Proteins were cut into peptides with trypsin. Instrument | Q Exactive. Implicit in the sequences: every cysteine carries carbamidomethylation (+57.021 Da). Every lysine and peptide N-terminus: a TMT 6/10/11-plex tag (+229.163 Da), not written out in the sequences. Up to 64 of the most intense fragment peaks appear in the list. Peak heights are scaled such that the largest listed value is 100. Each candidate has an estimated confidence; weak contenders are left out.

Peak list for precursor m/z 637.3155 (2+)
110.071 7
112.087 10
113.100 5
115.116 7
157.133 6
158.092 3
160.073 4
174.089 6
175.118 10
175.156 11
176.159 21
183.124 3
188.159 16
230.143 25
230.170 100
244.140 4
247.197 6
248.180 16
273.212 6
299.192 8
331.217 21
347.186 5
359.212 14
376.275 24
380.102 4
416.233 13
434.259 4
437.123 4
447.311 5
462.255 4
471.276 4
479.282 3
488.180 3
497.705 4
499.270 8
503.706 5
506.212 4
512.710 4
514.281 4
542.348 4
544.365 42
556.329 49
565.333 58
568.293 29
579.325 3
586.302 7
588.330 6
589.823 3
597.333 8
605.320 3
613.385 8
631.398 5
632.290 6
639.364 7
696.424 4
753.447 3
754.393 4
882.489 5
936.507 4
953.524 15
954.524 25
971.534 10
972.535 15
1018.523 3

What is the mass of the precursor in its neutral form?
The value is 1272.616 Da, the product of (m/z − 1.00728) and 2.

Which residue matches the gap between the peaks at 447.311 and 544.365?
Measured gap 97.054 versus residue mass 97.053: a match to proline (P).

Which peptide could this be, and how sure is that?
EGM(+15.99)S(+79.97)PAK
Confidence: 0.99

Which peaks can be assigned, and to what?
376.275: y1+
447.311: y2+
544.365: y3+
359.212: b1+
416.233: b2+
613.385: y4-H3PO4+
499.270: b3-CH4SO+
632.290: b4-H3PO4+
331.217: a1+
588.330: prec-H3PO4++
605.320: prec-CH4SO++
230.170: whole tag

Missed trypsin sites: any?
The peptide contains none.